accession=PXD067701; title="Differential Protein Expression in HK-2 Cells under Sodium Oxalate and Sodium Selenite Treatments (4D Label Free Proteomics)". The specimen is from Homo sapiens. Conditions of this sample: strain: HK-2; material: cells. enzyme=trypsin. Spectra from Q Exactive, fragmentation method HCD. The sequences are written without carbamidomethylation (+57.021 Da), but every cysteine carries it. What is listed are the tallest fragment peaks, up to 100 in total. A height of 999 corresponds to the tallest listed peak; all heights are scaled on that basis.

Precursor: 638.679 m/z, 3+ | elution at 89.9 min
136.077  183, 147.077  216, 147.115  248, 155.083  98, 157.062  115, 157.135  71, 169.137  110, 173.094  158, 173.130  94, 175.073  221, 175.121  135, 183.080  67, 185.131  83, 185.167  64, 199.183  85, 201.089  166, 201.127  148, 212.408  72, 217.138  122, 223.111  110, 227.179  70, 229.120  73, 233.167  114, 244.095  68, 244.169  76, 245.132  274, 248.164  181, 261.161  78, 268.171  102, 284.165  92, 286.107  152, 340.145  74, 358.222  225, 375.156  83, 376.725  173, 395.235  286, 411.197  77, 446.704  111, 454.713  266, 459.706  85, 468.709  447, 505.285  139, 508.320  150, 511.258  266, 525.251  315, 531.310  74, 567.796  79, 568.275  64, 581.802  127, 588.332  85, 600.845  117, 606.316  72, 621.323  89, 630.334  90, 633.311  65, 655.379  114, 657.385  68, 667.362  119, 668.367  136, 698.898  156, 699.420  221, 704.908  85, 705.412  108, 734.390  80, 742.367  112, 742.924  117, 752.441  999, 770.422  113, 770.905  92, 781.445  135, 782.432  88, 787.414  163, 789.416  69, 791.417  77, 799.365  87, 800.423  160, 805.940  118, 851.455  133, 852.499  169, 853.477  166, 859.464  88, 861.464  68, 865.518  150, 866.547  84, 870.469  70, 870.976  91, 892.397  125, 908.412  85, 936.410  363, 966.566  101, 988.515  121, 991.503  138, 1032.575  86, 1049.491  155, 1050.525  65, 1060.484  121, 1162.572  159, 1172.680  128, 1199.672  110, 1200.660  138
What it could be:
  SSEAMHVGHLIPFIFTK: 99%
PTMs: none
Formula: C89H136N22O23S
Calculated monoisotopic mass: 1912.9869 Da
Cleavages seen: 13 of 16
Protein's organism: Homo sapiens
Observed mass: 1913.015 Da
Order not shown by the fragments: H6-V7, G8-H9
Peak identities:
a2	147.077
y1	147.115
b2-H2O	157.062
b2	175.073
y2	248.164
b3-H2O	286.107
int. AMH	340.145
b4	375.156
y6^2	376.725
y3	395.235
b9-H2O^2	459.706
b9^2	468.709
int. PFIF	505.285
y4	508.320
b10^2	525.251
b11^2	581.802
b12-H2O^2	621.323
y5	655.379
y12^2	704.908
y12^2 13C	705.412
y6	752.441
y13^2	770.422
y14^2	805.940
y15-H2O^2	861.464
y7	865.518
y15^2	870.469
y15^2 13C	870.976
a9	908.412
b9	936.410
b10	1049.491
b11	1162.572
y10	1172.680